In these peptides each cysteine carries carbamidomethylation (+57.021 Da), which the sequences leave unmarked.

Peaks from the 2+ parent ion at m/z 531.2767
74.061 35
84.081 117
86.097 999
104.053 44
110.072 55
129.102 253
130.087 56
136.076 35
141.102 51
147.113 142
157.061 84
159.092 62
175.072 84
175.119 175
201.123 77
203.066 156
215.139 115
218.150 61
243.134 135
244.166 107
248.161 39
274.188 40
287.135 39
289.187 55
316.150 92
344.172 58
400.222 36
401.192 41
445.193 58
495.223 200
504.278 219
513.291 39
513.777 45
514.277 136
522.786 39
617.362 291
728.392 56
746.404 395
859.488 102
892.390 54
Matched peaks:
y1 +K	147.113
y2 +A	218.150
y3 +A	289.187
y5 +SQ	504.278
y6 +I	617.362
y7 +E	746.404
y8 +I	859.488
b2 +SD	203.066
b3 +I	316.150
b4 +E	445.193
y1-H2O	129.102
y1-NH3	130.087
y2-NH3	201.123
y4-NH3	400.222
y7-H2O	728.392
a2	175.072
internal IE-CO	215.139
internal IE	243.134
internal SQA	287.135
imm(K-NH3)	84.081
imm(L/I)	86.097
Peptide call: SDIEISQAAK - 0.99
Molecular formula: C44H76N12O18
Monoisotopic mass: 1060.5401 Da
Mass error: -1.1 ppm
Bond coverage: 7 of 9
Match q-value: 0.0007
Measured neutral mass: 1060.539 Da
Order not shown by the fragments: S1-D2, S6-Q7

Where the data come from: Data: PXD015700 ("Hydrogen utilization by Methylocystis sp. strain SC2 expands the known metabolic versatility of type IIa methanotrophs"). The biological material was derived from Methylocystis hydrogenophila. The sample: strain: SC2; material: cells. Proteins were cut into peptides with trypsin. The instrument was Q Exactive.